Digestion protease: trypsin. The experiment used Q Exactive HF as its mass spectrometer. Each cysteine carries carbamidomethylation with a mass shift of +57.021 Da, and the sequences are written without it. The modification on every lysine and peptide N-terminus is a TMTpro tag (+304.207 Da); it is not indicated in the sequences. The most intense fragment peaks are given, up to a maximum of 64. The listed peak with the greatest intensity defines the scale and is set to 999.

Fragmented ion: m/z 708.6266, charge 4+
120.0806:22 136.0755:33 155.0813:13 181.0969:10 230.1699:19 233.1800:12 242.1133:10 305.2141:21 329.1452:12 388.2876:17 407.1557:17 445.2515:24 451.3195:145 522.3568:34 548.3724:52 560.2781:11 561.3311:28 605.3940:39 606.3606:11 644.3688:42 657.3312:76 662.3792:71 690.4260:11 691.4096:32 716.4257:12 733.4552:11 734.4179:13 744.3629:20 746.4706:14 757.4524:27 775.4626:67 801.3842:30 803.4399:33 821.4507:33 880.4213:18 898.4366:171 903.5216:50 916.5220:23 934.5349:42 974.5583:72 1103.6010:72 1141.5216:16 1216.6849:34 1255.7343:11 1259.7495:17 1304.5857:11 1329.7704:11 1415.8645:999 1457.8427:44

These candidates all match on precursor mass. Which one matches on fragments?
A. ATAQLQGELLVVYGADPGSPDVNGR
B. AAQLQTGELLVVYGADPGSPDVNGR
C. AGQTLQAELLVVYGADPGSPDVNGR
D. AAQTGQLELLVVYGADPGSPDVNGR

C.

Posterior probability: 0.99
Fragment matches: imm(Y) (136.0755), int PGS (242.1133), cleaved tag (305.2141), int QAE (329.1452), int YGAD (407.1557), y4 (445.2515), y5 (560.2781), b3 (561.3311), b4-H2O (644.3688), y6 (657.3312), b4 (662.3792), y7 (744.3629), b5-H2O (757.4524), b5 (775.4626), y8 (801.3842), y9-H2O (880.4213), y9 (898.4366), b6 (903.5216), b7 (974.5583), b8 (1103.6010), y12 (1141.5216), b9 (1216.6849), y13 (1304.5857), b10 (1329.7704)